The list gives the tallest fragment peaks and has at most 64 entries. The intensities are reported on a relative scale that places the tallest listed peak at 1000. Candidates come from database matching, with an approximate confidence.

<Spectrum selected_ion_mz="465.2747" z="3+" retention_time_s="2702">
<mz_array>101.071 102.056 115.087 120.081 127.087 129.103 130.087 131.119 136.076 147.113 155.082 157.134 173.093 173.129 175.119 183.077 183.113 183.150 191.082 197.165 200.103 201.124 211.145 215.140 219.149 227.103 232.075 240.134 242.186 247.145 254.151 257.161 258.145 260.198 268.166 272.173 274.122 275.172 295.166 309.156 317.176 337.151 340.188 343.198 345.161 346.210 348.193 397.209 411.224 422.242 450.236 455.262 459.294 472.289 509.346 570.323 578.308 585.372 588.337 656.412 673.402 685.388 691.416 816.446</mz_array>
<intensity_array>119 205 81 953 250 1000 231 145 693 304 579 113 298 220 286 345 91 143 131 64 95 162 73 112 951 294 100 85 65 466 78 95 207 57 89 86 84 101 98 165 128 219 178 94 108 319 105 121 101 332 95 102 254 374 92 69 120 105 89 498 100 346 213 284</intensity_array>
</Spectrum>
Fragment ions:
147.113 → y1 +K
275.172 → y2 +Q
346.210 → y3 +A
459.294 → y4 +I
588.337 → y5 +E
685.388 → y6 +P
343.198 → y6^2
129.103 → y1-H2O
130.087 → y1-NH3
257.161 → y2-H2O
258.145 → y2-NH3
570.323 → y5-H2O
183.077 → b2-H2O
337.151 → b4-H2O
450.236 → b5-H2O
691.416 → b7-H2O
102.056 → a1
173.093 → a2
268.166 → internal GPL
340.188 → internal LPE
411.224 → internal PEIA
101.071 → imm(Q)
Putative peptide: EAGPLKLPEIAQK
Confidence: confident
Elemental formula: C63H108N16O19; Error: +3.3 ppm; Matched intensity: 35%; Bond coverage: 6 of 12; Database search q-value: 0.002; Source protein: phenylalanine--tRNA ligase (HMPREF9195_00394, A0AA87TFL4); Observed mass: 1392.802 Da

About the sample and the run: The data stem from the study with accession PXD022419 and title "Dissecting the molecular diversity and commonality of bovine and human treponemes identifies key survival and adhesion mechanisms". Sample conditions: organism: Treponema sp. T19; material: cell pellet. For digestion, trypsin was used. Instrument | Q Exactive.